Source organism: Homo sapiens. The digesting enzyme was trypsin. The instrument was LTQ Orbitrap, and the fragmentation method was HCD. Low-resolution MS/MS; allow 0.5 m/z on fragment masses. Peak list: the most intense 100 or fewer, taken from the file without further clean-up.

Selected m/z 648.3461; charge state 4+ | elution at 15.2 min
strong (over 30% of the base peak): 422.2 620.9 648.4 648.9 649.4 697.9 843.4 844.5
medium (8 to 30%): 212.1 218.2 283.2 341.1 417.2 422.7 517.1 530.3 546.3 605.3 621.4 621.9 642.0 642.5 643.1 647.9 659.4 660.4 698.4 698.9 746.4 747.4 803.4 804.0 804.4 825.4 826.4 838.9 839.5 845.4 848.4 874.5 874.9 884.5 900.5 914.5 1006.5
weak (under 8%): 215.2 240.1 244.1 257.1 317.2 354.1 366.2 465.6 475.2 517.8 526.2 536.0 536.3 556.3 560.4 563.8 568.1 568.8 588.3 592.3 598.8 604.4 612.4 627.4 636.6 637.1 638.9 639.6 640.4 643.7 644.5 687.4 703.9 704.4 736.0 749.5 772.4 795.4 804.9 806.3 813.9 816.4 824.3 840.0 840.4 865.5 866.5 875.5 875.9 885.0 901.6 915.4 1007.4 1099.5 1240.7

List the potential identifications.
KKKHHLQPENPGPGGAAPSLEQNR
Probability: 99%

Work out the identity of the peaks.
y3 417.2, y4 546.3, y5 659.4, y6 746.4, y7 843.4, y7^2+ 422.2, y8 914.5, y11 1099.5, y12^2+ 598.8, y13^2+ 627.4, b2 257.1, b6 772.4, b7 900.5, b9^2+ 563.8, b10 1240.7, b10^2+ 620.9, b12^2+ 697.9, b14^3+ 517.1, b15^2+ 803.4, b16^2+ 838.9, b17^2+ 874.9, y7-H2O 825.4, b2-NH3 240.1, b5-NH3 or y5-NH3 642.5, y5 M+1 660.4, y6 M+1 747.4, y7 M+1 844.5, b7 M+1 901.6, y8 M+1 915.4